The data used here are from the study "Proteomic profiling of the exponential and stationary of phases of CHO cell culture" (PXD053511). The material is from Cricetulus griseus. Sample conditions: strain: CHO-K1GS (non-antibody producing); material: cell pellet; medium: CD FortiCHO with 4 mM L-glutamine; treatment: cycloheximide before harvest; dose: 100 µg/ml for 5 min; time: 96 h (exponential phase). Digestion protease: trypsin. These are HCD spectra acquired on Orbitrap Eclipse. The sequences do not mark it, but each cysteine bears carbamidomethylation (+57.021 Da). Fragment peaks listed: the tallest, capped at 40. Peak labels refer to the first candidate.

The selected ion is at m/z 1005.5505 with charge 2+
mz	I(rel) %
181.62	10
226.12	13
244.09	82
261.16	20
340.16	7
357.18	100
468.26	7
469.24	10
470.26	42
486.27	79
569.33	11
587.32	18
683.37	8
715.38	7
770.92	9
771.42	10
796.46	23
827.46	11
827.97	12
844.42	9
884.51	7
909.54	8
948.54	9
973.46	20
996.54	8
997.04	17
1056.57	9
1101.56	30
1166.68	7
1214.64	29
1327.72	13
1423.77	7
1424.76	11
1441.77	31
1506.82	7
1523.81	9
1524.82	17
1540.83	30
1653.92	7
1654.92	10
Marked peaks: y2 +NK 261.16, y4 +PQ 486.27, y5 +T 587.32, y6 +Q 715.38, y7 +E 844.42, y8 +E 973.46, y9 +K 1101.56, y10 +L 1214.64, y11 +L 1327.72, y12 +N 1441.77, y13 +V 1540.83, y13^2 770.92, y14 +I 1653.92, y14^2 827.46, b2 +DQ 244.09, b3 +L 357.18, b4 +I 470.26, b5 +V 569.33, b6 +N 683.37, b7 +L 796.46, b8 +L 909.54, b10 +KE 1166.68, b12 +EQ 1423.77, b13 +T 1524.82, y4-H2O 468.26, y4-NH3 469.24, y13-NH3 1523.81, b13-H2O 1506.82, p-H2O^2 996.54, p-NH3^2 997.04, int PQ 226.12, int PQN 340.16, y13^2 M+1 771.42, y14^2 M+1 827.97, y14 M+1 1654.92
Shortlist:
1. DQLIVNLLKEEQTPQNK - 0.99
Modifications: none
Calculated monoisotopic mass: 2009.0793 Da
Precursor neutral mass: 2009.086 Da